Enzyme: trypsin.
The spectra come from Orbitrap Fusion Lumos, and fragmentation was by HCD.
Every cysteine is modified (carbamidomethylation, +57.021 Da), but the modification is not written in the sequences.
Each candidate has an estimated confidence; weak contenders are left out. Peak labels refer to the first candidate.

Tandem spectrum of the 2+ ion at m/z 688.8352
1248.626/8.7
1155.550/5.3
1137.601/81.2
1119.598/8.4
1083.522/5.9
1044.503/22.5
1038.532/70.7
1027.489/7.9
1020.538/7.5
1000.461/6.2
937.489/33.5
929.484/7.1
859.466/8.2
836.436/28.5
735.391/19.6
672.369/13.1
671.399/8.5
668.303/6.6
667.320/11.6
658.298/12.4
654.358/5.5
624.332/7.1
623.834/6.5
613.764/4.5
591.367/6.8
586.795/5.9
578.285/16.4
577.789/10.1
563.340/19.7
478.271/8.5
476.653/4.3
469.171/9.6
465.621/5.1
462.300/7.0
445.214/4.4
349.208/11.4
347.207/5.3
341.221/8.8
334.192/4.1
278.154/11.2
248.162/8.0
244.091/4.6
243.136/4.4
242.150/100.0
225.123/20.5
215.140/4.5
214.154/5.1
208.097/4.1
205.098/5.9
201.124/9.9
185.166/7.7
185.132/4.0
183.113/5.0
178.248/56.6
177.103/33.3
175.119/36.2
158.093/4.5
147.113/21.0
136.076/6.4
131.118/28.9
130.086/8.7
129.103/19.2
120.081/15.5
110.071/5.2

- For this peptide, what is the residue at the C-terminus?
  Lysine, symbol K.

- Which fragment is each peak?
  y1 (147.113) | y2 (278.154) | y4 (478.271) | y8 (929.484) | y9 (1044.503) | y10^2+ (586.795) | b2 (205.098) | b9 (1000.461) | y1-18 (129.103) | y1-17 (130.086) | y9-17 (1027.489) | y10-17 (1155.550) | y10-18^2+ (577.789) | y10-17^2+ (578.285) | a2 (177.103) | immonium H (110.071) | immonium F (120.081)

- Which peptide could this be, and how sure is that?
  - GFQDNSHLTVMK: 99%

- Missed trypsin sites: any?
  No missed sites.

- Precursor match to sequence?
  Using the theoretical m/z of 688.8350, one obtains an error of +0.3 ppm.

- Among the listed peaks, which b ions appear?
  b2 and b9.

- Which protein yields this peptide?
  Carbon monoxide dehydrogenase/acetyl-CoA synthase subunit beta (P27989), residues 475 to 486 (shared; other genes: 1).